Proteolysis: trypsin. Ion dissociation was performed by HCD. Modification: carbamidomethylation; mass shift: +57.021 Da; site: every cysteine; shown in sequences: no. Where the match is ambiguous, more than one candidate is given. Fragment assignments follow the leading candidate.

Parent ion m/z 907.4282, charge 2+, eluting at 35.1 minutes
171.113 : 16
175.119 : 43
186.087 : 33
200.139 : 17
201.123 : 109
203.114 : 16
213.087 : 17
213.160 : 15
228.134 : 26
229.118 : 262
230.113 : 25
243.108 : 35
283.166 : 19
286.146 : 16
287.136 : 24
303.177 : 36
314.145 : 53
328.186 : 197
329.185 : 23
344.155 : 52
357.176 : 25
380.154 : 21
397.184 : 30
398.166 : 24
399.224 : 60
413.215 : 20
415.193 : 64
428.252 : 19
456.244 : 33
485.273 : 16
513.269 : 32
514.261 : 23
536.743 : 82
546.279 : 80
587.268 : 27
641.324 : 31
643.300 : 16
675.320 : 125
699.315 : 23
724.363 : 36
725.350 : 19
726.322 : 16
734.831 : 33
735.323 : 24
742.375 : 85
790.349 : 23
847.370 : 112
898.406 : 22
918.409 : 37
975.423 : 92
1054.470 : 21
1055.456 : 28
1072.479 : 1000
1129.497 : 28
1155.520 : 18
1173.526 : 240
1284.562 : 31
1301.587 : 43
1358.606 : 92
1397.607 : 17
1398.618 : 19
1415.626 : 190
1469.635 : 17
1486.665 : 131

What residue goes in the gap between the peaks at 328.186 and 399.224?
The gap amounts to 71.038; the matching residue is alanine (A) at residue mass 71.037.

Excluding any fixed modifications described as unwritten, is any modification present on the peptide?
Nope.

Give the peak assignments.
mz,ion
175.12,y1 +R
303.18,y2 +Q
546.28,y4 +GW
675.32,y5 +E
790.35,y6 +D
847.37,y7 +G
918.41,y8 +A
975.42,y9 +G
1072.48,y10 +P
536.74,y10^2
1173.53,y11 +T
587.27,y11^2
1301.59,y12 +Q
1358.61,y13 +G
1415.63,y14 +G
1486.67,y15 +A
229.12,b2 +DL
328.19,b3 +V
399.22,b4 +A
456.24,b5 +G
513.27,b6 +G
641.32,b7 +Q
742.38,b8 +T
1054.47,y10-H2O
1055.46,y10-NH3
1155.52,y11-H2O
1284.56,y12-NH3
1397.61,y14-H2O
699.32,y14-H2O^2
1469.64,y15-NH3
734.83,y15-H2O^2
735.32,y15-NH3^2
724.36,b8-H2O
725.35,b8-NH3
201.12,a2
428.25,a5
485.27,a6
171.11,internal VA
186.09,internal GQ
213.16,internal LV
228.13,internal VAG
230.11,internal QT
243.11,internal GGQ
287.14,internal GQT
314.15,internal AGGQ
344.16,internal GGQT
398.17,internal PGAGD
1398.62,y14-H2O isotope

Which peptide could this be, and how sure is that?
- DLVAGGQTPGAGDEGWQR (confident)

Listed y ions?
y1, y2, y4, y5, y6, y7, y8, y9, y10, y11, y12, y13, y14 and y15.

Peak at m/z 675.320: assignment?
The ion y5 accounts for m/z 675.320: the last 5 residues (EGWQR), charge 1+.

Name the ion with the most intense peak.
You are looking at y10 at m/z 1072.479, which corresponds to the last 10 residues (PGAGDEGWQR), charge 1+.